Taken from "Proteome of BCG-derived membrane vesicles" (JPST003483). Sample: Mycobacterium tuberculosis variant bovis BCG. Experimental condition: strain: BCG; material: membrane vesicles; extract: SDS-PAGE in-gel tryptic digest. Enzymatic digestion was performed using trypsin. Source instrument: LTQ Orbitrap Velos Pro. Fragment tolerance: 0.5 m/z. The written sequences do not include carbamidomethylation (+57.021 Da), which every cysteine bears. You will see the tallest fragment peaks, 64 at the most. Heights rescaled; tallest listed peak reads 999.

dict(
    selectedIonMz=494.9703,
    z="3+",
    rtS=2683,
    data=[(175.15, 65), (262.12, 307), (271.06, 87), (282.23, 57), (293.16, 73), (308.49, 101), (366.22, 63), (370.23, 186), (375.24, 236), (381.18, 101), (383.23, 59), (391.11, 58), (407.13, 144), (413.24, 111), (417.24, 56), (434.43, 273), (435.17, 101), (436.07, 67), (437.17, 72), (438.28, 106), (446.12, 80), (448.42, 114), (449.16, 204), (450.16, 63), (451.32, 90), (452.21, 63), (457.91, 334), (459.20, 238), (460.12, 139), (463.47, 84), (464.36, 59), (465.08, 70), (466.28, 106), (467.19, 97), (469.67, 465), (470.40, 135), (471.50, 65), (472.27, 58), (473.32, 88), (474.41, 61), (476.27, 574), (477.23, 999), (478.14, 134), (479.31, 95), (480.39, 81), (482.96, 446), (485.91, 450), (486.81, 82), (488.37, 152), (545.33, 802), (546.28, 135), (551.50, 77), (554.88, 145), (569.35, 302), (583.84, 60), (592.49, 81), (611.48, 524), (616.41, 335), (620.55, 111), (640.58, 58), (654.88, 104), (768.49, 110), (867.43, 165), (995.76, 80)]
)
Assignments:
y1	175.15
y2	262.12
b3-H2O	282.23
y3	375.24
b4	413.24
b10²⁺	434.43
y10²⁺	457.91
b11²⁺	469.67
y4	488.37
y5	545.33
y5 isotope	546.28
b13²⁺	554.88
b6	569.35
y13²⁺	592.49
b14²⁺	611.48
y6	616.41
b15²⁺	654.88
b9	768.49
b10	867.43
Rank 1: LSVIGVAAGVAGLLSR - firm
PTMs: none | Chemical formula: C66H119N19O19 | Calculated monoisotopic mass: 1481.8930 Da | Precursor error: -2.6 ppm | Matched intensity: 43% | Cleavages seen: 10 of 15 | Measured neutral mass: 1481.889 Da